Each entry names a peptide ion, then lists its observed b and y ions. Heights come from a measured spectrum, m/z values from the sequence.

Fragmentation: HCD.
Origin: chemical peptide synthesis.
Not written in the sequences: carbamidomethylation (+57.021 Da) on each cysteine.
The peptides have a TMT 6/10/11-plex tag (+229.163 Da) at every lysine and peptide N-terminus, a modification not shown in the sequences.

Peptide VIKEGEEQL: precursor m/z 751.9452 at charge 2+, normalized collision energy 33
260.160 (5) y2
329.239 (31) b1
389.203 (1) y3
442.323 (13) b2
464.815 (35) b4 2+
493.326 (7) b5 2+
557.847 (43) b6 2+
622.369 (75) b7 2+
686.398 (100) b8 2+
704.310 (1) y6
799.581 (3) b3
928.623 (4) b4
985.645 (1) b5
1061.568 (13) y7
1114.687 (4) b6
1174.652 (18) y8
1243.730 (6) b7

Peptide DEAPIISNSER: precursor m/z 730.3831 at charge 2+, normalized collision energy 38
175.119 (85) y1
304.162 (9) y2
345.197 (73) b1
391.194 (9) y3
458.248 (1) y8 2+
474.240 (100) b2
505.237 (6) y4
545.277 (92) b3
592.269 (16) y5
642.330 (23) b4
705.353 (12) y6
755.414 (76) b5
818.437 (4) y7
868.498 (24) b6
915.489 (43) y8
955.530 (6) b7
986.527 (31) y9
1069.573 (4) b8
1115.569 (31) y10
1156.605 (2) b9
1285.647 (9) b10

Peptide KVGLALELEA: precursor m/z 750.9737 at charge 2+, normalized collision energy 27
219.098 (3) y2
332.182 (4) y3
461.224 (1) y4
464.323 (12) b5 2+
520.865 (19) b6 2+
585.387 (84) b7 2+
587.428 (3) b1
641.929 (73) b8 2+
706.450 (100) b9 2+
856.602 (2) b4
927.639 (3) b5
1040.723 (3) b6
1169.766 (5) b7
1282.850 (2) b8